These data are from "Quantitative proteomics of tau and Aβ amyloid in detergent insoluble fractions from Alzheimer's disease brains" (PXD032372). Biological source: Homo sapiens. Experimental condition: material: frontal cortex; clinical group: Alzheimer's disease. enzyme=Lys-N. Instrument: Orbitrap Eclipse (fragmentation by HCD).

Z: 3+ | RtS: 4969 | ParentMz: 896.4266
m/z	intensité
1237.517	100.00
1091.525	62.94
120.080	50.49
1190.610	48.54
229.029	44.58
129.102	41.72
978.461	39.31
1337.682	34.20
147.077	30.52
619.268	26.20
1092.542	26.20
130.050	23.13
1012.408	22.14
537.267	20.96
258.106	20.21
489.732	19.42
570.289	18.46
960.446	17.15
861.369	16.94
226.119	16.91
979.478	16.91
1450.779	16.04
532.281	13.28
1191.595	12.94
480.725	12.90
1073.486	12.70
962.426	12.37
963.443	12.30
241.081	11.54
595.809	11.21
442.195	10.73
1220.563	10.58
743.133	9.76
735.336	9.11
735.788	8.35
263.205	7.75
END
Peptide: KAQGFTEDTIVFLPQTDKC(cam)MTEQ
Chance of being right: 0.90
Modifications: carbamidomethylation on C19 | Molecular formula: C116H183N29O40S2 | Explained intensity: 72% | Bond coverage: 9 of 22 | Measured neutral mass: 2686.258 Da
Identified fragments: 1237.517 y10+ | 1091.525 b10+ | 120.080 imm. F | 1190.610 b11+ | 978.461 b9+ | 1337.682 b12+ | 147.077 y1+ | 619.268 y10++ | 130.050 y1-NH3+ | 1012.408 y8+ | 537.267 b10-H2O++ | 258.106 y2-H2O+ | 489.732 b9++ | 570.289 int(PQTDK) | 960.446 b9-H2O+ | 226.119 int(PQ) | 1450.779 b13+ | 532.281 b5+ | 480.725 b9-H2O++ | 963.443 y16++ | 595.809 b11++ | 442.195 int(PQTD)